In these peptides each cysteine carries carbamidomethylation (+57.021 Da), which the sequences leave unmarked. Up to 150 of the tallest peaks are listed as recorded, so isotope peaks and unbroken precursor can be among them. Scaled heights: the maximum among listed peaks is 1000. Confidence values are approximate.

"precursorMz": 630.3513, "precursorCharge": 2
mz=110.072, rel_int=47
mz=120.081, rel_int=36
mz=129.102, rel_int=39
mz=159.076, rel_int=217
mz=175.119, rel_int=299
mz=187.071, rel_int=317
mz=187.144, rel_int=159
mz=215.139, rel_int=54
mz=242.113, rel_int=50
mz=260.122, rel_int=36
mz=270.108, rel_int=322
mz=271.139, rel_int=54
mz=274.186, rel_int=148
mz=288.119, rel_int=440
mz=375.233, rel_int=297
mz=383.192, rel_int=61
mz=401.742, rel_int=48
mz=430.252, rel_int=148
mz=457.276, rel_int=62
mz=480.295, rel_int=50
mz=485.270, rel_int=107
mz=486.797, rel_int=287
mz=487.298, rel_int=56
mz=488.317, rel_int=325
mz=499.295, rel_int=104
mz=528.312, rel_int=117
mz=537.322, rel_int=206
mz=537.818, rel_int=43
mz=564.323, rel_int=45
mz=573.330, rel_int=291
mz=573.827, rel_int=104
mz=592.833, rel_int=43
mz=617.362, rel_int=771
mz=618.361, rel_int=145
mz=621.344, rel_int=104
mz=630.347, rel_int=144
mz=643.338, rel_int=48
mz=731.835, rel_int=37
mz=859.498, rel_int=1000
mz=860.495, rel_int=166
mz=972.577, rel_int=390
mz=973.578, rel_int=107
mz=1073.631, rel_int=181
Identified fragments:
| m/z | ion |
|---|---|
| 175.119 | y1 |
| 274.186 | y2 |
| 375.233 | y3 |
| 488.317 | y4 |
| 617.362 | y5 |
| 859.498 | y6 |
| 430.252 | y6++ |
| 972.577 | y7 |
| 486.797 | y7++ |
| 1073.631 | y8 |
| 537.322 | y8++ |
| 187.071 | b2 |
| 288.119 | b3 |
| 643.338 | b5 |
| 528.312 | y8-H2O++ |
| 564.323 | y9-NH3++ |
| 270.108 | b3-H2O |
| 383.192 | b4-H2O |
| 159.076 | a2 |
| 260.122 | a3 |
| 621.344 | precursor-H2O++ |
| 630.347 | precursor++ |
| 187.144 | int TL-CO |
| 215.139 | int TL |
| 457.276 | int TLK[+114.0429] |
| 485.270 | int LK[+114.0429]E |
| 487.298 | y7++ isotope |
| 618.361 | y5 isotope |
| 860.495 | y6 isotope |
| 973.578 | y7 isotope |
Assignment: DATLK[+114.0429]ELTVR, 0.99
Formula: C53H94N16O19 | Calculated mass: 1258.6881 Da | Precursor error: -0.1 ppm | Bond coverage: 8 of 9 | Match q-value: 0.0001 | From protein: Sorting nexin-20 (Snx20, Q9D2Y5) | Residues: 300-309 | Organism: Mus musculus | Neutral mass: 1258.688 Da

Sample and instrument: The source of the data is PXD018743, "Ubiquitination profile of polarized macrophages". The sample under study is from Mus musculus. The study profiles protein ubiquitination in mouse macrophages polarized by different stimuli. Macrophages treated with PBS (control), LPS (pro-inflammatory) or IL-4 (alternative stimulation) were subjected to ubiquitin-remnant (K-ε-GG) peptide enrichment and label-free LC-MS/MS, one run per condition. Conditions of this sample: material: macrophages; treatment: vehicle (PBS); extract: K-ε-GG ubiquitin remnant peptide enrichment. Proteins were cut into peptides with trypsin. Acquisition details: instrument Q Exactive, fragmentation HCD.